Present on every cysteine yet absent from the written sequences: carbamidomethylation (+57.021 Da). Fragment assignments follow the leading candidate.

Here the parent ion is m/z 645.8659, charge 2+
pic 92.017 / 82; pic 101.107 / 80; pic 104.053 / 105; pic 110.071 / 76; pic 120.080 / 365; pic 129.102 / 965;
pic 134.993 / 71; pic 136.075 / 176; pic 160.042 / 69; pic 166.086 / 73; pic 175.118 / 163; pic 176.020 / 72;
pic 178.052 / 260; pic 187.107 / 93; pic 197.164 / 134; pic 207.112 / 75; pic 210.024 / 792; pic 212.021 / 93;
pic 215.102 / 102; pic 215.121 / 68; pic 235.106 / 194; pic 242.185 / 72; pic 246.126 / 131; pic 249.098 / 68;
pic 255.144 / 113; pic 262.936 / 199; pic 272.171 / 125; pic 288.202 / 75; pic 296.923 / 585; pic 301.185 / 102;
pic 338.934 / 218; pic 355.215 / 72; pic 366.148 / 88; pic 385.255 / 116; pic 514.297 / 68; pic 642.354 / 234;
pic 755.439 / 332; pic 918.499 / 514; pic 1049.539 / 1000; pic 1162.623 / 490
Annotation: y1 +R = 175.118 | y2 +P = 272.171 | y3 +L = 385.255 | y4 +E = 514.297 | y5 +Q = 642.354 | y6 +L = 755.439 | y7 +Y = 918.499 | y8 +M = 1049.539 | y9 +L = 1162.623 | b2 +KL = 242.185 | y2-NH3 = 255.144 | b3-H2O = 355.215 | a1 = 101.107 | imm. M = 104.053 | imm. Y = 136.075
Proposed sequence: KLMYLQELPR (prob. 0.99)
Mods: none
Formula: C59H99N15O15S
Calculated monoisotopic mass: 1289.7166 Da
Mass error: +0.5 ppm
Bonds covered: 9 of 9
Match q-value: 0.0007
From protein: Odorant-binding protein 2b (OBP2B, Q9NPH6)
Taxon: Homo sapiens
Neutral mass: 1289.717 Da

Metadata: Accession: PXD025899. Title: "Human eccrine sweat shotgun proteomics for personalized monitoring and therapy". Source organism: Homo sapiens. Sample details: material: eccrine sweat; clinical group: healthy. The proteins were cleaved with trypsin. Instrument of acquisition: Q Exactive Plus. Processing: isotope clusters collapsed and converted to charge 1; other peaks left as measured.